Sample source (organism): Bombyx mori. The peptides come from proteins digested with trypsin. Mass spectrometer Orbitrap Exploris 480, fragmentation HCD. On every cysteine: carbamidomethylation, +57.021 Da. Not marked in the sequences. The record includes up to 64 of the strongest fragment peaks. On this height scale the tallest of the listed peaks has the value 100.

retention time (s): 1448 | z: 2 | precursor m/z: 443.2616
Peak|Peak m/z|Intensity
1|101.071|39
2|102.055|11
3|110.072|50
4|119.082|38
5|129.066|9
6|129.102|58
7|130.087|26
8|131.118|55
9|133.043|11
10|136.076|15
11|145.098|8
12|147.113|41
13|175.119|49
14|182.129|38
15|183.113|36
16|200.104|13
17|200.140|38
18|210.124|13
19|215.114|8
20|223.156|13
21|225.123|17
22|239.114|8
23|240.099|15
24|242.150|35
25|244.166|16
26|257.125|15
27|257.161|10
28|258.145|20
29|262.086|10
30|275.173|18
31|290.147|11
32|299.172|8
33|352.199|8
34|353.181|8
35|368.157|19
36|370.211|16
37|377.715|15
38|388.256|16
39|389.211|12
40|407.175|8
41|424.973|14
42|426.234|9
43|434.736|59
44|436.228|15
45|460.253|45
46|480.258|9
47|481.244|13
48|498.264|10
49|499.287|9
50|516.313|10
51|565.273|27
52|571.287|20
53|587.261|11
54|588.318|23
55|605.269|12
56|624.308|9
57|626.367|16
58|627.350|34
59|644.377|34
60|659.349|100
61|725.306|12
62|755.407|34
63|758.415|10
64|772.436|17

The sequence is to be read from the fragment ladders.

A neutral mass of 884.509 Da follows from the precursor at m/z 443.2616 with charge 2+.

Reading the y ions from the C-terminus, with water plus a proton (19.018) as the start:
y1 147.113: +128.095 = K
y2 275.173: +128.060 = Q
y3 388.256: +113.083 = L/I
y4 516.313: +128.057 = Q
y5 644.377: +128.064 = Q
y6 772.436: +128.059 = Q
Intact peptide (MH+) less the final y ion: 113.08 = L/I

The b ladder begins at 1.007 (a proton) and is read from the N-terminus:
b2 242.150: +241.143 = a gap that could be L/I + Q
b3 370.211: +128.061 = Q
b4 498.264: +128.053 = Q
Subtract the last b ion from the whole peptide (MH+, less water): 369.24 = a gap that this step does not resolve

matched_peptide = LQQQIQK; calculated_mass = 884.508 Da. These steps cannot tell L from I.

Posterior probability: 0.99
Fragment ions: 101.071 (Q immonium); 129.102 (y1-H2O); 130.087 (y1-NH3); 147.113 (y1); 225.123 (b2-NH3); 242.150 (b2); 257.161 (y2-H2O); 258.145 (y2-NH3); 275.173 (y2); 352.199 (b3-H2O); 353.181 (b3-NH3); 370.211 (b3); 388.256 (y3); 480.258 (b4-H2O); 481.244 (b4-NH3); 498.264 (b4); 499.287 (y4-NH3); 516.313 (y4); 627.350 (y5-NH3); 644.377 (y5); 755.407 (y6-NH3); 772.436 (y6)
Probably co-isolated: QVAQAVDR, 2+, precursor 443.74. Ions: 175.119 (y1); 290.147 (y2); 299.172 (b3); 460.253 (y4); 659.349 (y6); 758.415 (y7)